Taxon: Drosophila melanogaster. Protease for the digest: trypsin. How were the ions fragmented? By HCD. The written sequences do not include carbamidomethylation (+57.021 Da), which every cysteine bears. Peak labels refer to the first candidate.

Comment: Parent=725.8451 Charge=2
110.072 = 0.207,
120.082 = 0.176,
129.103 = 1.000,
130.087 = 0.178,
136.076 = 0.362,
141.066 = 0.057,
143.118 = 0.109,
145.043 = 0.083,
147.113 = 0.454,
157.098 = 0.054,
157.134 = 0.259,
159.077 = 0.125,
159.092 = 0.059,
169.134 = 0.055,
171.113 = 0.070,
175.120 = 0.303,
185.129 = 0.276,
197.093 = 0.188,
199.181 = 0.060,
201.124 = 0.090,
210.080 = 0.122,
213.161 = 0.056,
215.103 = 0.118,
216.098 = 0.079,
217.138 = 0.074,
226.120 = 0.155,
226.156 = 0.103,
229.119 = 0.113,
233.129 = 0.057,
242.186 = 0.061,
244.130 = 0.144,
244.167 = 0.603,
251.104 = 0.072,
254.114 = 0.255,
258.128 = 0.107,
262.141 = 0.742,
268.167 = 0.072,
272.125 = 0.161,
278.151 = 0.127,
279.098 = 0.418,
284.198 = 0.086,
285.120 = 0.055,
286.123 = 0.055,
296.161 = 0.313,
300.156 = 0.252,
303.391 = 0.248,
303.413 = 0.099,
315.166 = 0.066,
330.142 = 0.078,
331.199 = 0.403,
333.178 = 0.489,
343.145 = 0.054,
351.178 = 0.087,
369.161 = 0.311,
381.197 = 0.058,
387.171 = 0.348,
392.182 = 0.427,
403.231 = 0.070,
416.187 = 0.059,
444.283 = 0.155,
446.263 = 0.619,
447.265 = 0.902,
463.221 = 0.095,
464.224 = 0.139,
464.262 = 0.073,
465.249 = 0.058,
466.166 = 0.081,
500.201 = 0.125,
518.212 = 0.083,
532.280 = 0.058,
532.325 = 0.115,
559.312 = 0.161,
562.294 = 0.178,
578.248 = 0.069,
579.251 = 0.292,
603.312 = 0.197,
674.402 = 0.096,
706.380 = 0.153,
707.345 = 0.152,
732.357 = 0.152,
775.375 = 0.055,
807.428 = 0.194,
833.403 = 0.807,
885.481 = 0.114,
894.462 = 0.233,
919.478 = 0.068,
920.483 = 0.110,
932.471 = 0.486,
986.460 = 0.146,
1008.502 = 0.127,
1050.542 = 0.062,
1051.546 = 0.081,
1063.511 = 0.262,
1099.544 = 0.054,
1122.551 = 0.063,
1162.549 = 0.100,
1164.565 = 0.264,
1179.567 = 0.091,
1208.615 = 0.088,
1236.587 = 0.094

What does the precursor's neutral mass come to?
By the relation M = (m/z − 1.00728) × 2, M is 1449.676 Da.

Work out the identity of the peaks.
129.103 [y1-H2O], 244.167 [y2], 147.113 [y1], 331.199 [y3], 254.114 [b3-H2O], 894.462 [y8], 807.428 [y7], 197.093 [b2-H2O], 130.087 [y1-NH3], 120.082 [Imm-F], 272.125 [b3], 559.312 [y5], 444.283 [y4], 706.380 [y6], 244.130 [a3], 1008.502 [y9], 215.103 [b2], 226.156 [y2-H2O], 1162.549 [y11-NH3], 463.221 [int. FDLS], 1236.587 [y12], 1179.567 [y11], 216.098 [int. TGG], 330.142 [int. TGGN], 1122.551 [y10]

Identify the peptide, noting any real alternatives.
[+42.0106]-ATGGNNSTFDLSPK
How sure: high, 99%